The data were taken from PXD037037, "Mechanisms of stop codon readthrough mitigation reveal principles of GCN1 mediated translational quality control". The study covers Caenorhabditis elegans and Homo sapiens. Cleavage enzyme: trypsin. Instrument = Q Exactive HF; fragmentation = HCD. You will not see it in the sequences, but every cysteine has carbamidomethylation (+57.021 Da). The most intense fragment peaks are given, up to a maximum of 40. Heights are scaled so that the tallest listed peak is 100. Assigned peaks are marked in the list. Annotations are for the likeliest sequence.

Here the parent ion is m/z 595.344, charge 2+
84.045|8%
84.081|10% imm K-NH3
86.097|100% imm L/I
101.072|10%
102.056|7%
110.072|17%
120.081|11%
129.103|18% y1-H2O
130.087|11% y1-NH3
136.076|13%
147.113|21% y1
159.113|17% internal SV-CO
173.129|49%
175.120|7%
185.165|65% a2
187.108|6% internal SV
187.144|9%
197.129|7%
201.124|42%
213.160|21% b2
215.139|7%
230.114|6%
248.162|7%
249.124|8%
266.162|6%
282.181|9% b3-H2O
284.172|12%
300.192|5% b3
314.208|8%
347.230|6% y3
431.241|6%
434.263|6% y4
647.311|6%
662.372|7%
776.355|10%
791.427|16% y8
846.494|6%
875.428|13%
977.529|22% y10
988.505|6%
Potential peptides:
- VISVGSNVSSIK, probability 0.99
Calculated monoisotopic mass: 1188.6714 Da | Bonds covered: 6 of 11 | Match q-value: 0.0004 | Protein: Enoyl-[acyl-carrier-protein] reductase, mitochondrial (W09H1.5, O45903) | Protein positions: 87-98 | Organism: Caenorhabditis elegans | Measured neutral mass: 1188.673 Da | Residues the ladder does not order: V1-I2, G5-V8, S10-I11
Another precursor seems to contribute: SLIVESEFHK (2+, m/z 594.82): b2 201.124, y2 284.172, b3 314.208, y3 431.241, y6 776.355, y7 875.428